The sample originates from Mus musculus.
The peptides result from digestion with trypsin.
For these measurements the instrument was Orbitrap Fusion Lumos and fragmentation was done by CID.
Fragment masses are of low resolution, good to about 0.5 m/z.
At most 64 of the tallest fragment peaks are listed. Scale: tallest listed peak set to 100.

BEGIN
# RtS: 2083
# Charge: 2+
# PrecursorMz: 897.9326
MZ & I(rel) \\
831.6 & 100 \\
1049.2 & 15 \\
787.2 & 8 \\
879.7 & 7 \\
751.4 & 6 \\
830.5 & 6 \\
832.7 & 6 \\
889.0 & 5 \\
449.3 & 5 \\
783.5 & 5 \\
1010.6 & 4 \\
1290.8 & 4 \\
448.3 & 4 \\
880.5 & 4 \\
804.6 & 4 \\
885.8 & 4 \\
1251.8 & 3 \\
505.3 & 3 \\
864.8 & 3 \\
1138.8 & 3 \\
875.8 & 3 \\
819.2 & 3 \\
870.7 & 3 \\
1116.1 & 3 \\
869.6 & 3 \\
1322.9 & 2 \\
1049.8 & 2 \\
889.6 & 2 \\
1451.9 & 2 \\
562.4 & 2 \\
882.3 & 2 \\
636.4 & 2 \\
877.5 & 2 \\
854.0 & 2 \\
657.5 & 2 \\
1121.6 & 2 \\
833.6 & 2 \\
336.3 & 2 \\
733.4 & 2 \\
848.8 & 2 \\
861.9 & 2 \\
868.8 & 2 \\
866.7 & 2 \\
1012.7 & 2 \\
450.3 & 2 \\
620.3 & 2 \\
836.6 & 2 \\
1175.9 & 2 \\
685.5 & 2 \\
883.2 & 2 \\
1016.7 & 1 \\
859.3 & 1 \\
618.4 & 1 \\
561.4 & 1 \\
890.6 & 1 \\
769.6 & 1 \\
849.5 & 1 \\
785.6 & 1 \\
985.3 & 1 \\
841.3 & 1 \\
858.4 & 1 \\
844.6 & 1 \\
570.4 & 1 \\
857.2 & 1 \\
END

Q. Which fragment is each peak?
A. y4 = 505.3, b7 = 657.5, y6 = 783.5, b8 = 785.6, y14^2 = 819.2, y8 = 1010.6, b10 = 1012.7, y9-NH3 = 1121.6, y9 = 1138.8, y10 = 1251.8, b12 = 1290.8, y11 = 1322.9, y12 = 1451.9

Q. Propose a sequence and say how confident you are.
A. ASGKEALQNIYDQSDR
Estimated probability: 99%